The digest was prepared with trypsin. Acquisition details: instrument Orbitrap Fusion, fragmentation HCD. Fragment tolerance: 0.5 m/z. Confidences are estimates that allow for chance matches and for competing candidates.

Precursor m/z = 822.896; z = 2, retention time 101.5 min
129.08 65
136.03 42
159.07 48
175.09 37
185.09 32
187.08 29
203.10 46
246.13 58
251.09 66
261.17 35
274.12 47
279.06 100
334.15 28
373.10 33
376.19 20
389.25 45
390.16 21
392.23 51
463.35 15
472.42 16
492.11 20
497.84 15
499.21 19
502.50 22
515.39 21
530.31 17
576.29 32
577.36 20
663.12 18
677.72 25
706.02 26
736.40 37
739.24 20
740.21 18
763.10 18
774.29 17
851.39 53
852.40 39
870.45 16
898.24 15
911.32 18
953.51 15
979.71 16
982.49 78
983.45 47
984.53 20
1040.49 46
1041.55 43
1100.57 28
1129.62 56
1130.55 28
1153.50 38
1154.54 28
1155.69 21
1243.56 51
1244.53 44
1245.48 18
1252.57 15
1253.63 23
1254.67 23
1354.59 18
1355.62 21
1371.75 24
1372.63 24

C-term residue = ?
That is arginine (R).

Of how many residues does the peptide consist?
Length: 13 residues.

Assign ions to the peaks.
{"y1": 175.09, "y3": 389.25, "y4": 502.50, "y6": 736.40, "y7": 851.39, "y8": 982.49, "y9": 1129.62, "y10": 1243.56, "y11": 1371.75, "b2": 274.12, "y11-NH3": 1354.59, "b4-NH3": 499.21, "a2": 246.13, "imm. W": 159.07, "y8 iso1": 983.45, "y9 iso1": 1130.55, "y10 iso1": 1244.53, "y11 iso1": 1372.63}

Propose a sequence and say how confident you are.
SWQNFMDSFITIR (confidence 99%)

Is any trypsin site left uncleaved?
Zero missed sites.

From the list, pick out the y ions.
y1, y3, y4, y6, y7, y8, y9, y10 and y11.

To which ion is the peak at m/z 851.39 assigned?
The peak at m/z 851.39 is assigned to y7, which represents the last 7 residues (DSFITIR), charge 1+.

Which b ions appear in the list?
b2.